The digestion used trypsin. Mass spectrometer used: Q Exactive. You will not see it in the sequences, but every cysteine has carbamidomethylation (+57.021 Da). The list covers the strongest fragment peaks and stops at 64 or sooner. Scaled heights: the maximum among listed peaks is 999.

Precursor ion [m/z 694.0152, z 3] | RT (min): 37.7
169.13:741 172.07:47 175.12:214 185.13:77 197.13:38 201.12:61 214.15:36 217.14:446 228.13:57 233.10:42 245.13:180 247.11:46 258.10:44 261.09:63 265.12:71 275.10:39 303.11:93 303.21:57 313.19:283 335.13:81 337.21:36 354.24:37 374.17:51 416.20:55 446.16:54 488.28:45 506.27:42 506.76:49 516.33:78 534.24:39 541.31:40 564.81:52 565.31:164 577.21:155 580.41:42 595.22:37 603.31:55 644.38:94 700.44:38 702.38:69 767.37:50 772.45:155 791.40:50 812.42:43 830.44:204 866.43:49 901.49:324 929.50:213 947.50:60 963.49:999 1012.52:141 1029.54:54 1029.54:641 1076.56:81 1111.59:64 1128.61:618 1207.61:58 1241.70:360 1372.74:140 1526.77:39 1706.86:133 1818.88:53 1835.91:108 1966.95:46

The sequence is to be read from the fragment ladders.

Precursor (3+) at m/z 694.0152: neutral mass 2079.024 Da.

y series, reading in from the C-terminus, initial value water plus a proton (19.018):
y1 175.12: +156.10 = R
y2 303.21: +128.09 = K
y4 516.33: +213.12 = a gap (could be G + R, or N + V, in either order)
y5 644.38: +128.05 = Q
y6 772.45: +128.07 = Q
y7 901.49: +129.04 = E
y8 1029.54: +128.05 = Q
y9 1128.61: +99.07 = V
y10 1241.70: +113.09 = L/I
y11 1372.74: +131.04 = M
y 1706.86: +334.12 = unidentified residues
y 1835.91: +129.05 = E
y 1966.95: +131.04 = M
Intact peptide (MH+) less the final y ion: 113.08 = L/I

b series (read from the N-terminus; start 1.007, a proton):
b2 245.13: +244.12 = a gap (could be F + P, or L/I + M, in either order)
b3 374.17: +129.04 = E

Reading, N- to C-terminus: LME<334.12>MLVQEQQ<213.12>KR (unresolved stretches are given as masses). L stands for leucine or isoleucine, which have the same mass.

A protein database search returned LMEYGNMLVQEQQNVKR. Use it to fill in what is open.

334.12: YGN, 334.128 by calculation
213.12: NV, 213.111 by calculation
The peptide's calculated mass is 2079.024 Da.

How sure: 99%
Fragment annotation: y8 = 1029.54; y9 = 1128.61; a2 = 217.14; y10 = 1241.70; y7 = 901.49; y1 = 175.12; b2 = 245.13; y6 = 772.45; y8-NH3 = 1012.52; y11 = 1372.74; y14 = 1706.86; y15 = 1835.91; y5 = 644.38; GNM internal = 303.11; YGN internal = 335.13; y4 = 516.33; y9-NH3 = 1111.59; ME internal = 261.09; y2 = 303.21; GNML internal = 416.20; y15-NH3 = 1818.88; y9^2 = 564.81; b3 = 374.17; y8-NH3^2 = 506.76; GN internal = 172.07; y16 = 1966.95; y8-H2O^2 = 506.27; ME-CO internal = 233.10; y13-NH3 = 1526.77
Probably co-isolated: IAQIPVSDGYLGR [z=2] - b2 = 185.13; b3 = 313.19; y5 = 565.31; y7 = 767.37; y8 = 866.43; y9 = 963.49